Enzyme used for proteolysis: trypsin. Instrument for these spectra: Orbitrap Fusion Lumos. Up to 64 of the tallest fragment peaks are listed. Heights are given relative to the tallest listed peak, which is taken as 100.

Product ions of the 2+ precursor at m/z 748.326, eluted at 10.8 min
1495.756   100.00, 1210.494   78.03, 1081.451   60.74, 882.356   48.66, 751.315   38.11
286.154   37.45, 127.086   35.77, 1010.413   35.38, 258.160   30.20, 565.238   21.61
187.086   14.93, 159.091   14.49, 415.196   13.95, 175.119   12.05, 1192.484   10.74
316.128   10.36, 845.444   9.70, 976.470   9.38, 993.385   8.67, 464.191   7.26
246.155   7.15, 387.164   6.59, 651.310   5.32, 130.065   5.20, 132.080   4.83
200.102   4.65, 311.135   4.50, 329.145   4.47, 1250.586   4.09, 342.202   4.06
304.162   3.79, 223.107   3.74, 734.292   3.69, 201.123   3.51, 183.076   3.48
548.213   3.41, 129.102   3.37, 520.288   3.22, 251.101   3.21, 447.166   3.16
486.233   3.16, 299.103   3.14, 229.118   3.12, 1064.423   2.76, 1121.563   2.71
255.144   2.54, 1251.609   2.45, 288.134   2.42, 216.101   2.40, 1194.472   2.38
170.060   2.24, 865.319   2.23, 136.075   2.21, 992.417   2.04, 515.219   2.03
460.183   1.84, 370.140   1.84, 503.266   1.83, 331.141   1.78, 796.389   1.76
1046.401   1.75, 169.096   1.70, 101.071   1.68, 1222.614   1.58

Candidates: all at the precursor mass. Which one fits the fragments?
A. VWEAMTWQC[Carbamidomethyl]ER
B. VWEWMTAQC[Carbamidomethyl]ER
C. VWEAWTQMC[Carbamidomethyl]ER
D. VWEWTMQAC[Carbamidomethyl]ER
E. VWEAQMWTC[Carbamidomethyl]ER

(E)

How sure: very high
Annotated peaks: 101.071 = immonium Q, 159.091 = immonium W, 175.119 = y1, 200.102 = int AQ, 258.160 = a2, 286.154 = b2, 288.134 = int WT, 304.162 = y2, 311.135 = int EAQ-H2O, 316.128 = int WE, 329.145 = int EAQ, 331.141 = int AQM, 387.164 = int WEA, 415.196 = b3, 447.166 = y3-NH3, 460.183 = int EAQM, 464.191 = y3, 486.233 = b4, 515.219 = int WEAQ, 548.213 = y4-NH3, 565.238 = y4, 734.292 = y5-NH3, 751.315 = y5, 882.356 = y6, 993.385 = y7-NH3, 1010.413 = y7, 1064.423 = y8-NH3, 1081.451 = y8, 1192.484 = b9, 1210.494 = y9